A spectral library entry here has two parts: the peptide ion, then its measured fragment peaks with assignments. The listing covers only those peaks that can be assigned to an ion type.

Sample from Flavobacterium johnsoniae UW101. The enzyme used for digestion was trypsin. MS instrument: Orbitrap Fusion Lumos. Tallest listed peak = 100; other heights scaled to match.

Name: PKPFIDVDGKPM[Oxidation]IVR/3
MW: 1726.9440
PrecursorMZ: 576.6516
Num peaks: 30
175.118 38 y1
226.154 80 b2
316.182 22 y5++
358.211 21 internal PFI
376.185 14 internal FID
408.740 18 y7++
473.237 60 internal PFID
515.787 16 y9++
541.299 13 y10-CH4SO++
567.358 85 y5-CH4SO
572.306 10 internal PFIDV
573.300 38 y10++
597.841 15 y11-CH4SO++
629.842 46 y11++
631.357 100 y5
687.331 17 internal PFIDVD
703.375 28 y12++
719.903 60 y13-CH4SO++
751.901 56 y13++
752.474 52 y7-CH4SO
816.471 36 y7
867.499 61 y8-CH4SO
931.497 56 y8
966.568 30 y9-CH4SO
1030.566 24 y9
1081.594 60 y10-CH4SO
1145.590 40 y10
1194.676 35 y11-CH4SO
1258.670 19 y11
1341.745 13 y12-CH4SO
Estimated confidence: 95%

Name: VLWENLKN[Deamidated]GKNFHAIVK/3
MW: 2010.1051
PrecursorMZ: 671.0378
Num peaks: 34
159.091 86 Imm-W
185.164 100 a2
200.138 11 internal NL-CO
209.102 7 internal HA
213.158 25 b2
228.133 11 internal NL
242.185 8 internal LK
244.092 12 internal EN
246.180 24 y2
272.174 11 internal LW-CO
300.169 11 internal LW
316.128 26 internal WE
359.263 9 y3
430.170 27 internal WEN
430.301 14 y4
507.295 11 y9++
543.254 9 internal LWEN
567.357 10 y5
600.321 7 y15+++
600.657 10 y15+++ isotope
628.859 9 y11++
714.426 10 y6
733.908 8 y13-NH3++
742.417 7 y13++
806.940 21 y14++
826.926 8 b14++
827.422 9 b14++ isotope
828.471 8 y7
891.467 8 y15-NH3++
899.979 22 y15++
900.478 37 y15++ isotope
1013.583 27 y9
1128.609 48 y10
1256.703 18 y11
Estimated confidence: 99%

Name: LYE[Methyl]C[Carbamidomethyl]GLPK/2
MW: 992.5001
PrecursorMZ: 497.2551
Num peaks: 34
101.107 1 Imm-K
129.101 8 y1-H2O
130.085 3 y1-NH3
133.042 1 Imm-C(cam)
136.075 93 Imm-Y
147.112 9 y1
218.058 5 internal C[Carbamidomethyl]G
226.154 16 y2-H2O
227.138 1 y2-NH3
244.165 86 y2
249.159 100 a2
277.153 19 b2
279.133 10 internal YE[Methyl]-CO
286.085 1 internal E[Methyl]C[Carbamidomethyl]-H2O
304.095 6 internal E[Methyl]C[Carbamidomethyl]
307.128 6 internal YE[Methyl]
331.142 11 internal C[Carbamidomethyl]GL
343.106 12 internal E[Methyl]C[Carbamidomethyl]G-H2O
350.177 7 y6-H2O++
357.248 4 y3
361.116 27 internal E[Methyl]C[Carbamidomethyl]G
414.269 12 y4
420.211 3 b3
428.194 10 internal C[Carbamidomethyl]GLP
440.713 3 y7++
467.157 2 internal YE[Methyl]C[Carbamidomethyl]
474.200 18 internal E[Methyl]C[Carbamidomethyl]GL
524.179 7 internal YE[Methyl]C[Carbamidomethyl]G
574.299 31 y5
609.267 12 a5
637.262 8 b5
699.346 8 y6-H2O
717.357 87 y6
880.419 49 y7
Estimated confidence: 90%